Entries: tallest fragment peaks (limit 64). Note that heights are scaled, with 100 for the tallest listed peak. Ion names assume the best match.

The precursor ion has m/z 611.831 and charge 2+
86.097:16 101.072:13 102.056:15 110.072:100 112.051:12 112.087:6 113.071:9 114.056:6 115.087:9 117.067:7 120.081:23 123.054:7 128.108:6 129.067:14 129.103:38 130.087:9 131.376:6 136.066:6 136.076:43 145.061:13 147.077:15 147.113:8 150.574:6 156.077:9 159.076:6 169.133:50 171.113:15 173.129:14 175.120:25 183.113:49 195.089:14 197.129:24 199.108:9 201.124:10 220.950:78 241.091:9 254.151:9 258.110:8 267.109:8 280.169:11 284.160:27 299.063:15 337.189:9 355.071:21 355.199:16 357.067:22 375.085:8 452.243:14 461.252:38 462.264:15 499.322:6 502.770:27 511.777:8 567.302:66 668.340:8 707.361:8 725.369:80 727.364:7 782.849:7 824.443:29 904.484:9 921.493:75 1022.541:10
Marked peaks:
110.072 → Imm-H
112.087 → Imm-R-NH3
159.076 → internal-GT
169.133 → internal-PV-CO
171.113 → internal-TP-CO
173.129 → a(2)
175.120 → y(1)
183.113 → b(2)-H2O
197.129 → internal-PV
199.108 → internal-TP
201.124 → b(2)
254.151 → internal-PVG
284.160 → b(3)-H2O
355.199 → internal-TPVG
452.243 → y(4)-H2O
461.252 → y(9)^2
502.770 → y(10)-H2O^2
511.777 → y(10)^2
567.302 → y(5)
707.361 → y(7)-H2O
725.369 → y(7)
824.443 → y(8)
921.493 → y(9)
1022.541 → y(10)
Proposed sequence: VTTPVGTPSHAR - 99%
Mods: none
Formula: C52H87N17O17
Calculated mass: 1221.6466 Da
Explained intensity: 57%
Bond coverage: 6 of 11
Order taken from the database: V1-T2, G6-T7, P8-A11

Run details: The sample comes from Toxoplasma gondii RH. Recorded for this sample: strain: RH TIR1; material: tachyzoites grown in human foreskin fibroblasts; genotype: VMP1 auxin-inducible degron, HA-tagged; treatment: no auxin (IAA); time: 48 h post-infection; extract: anti-HA immunoprecipitate. The digestion used trypsin. Spectra were acquired by HCD fragmentation; the instrument was Q Exactive HF.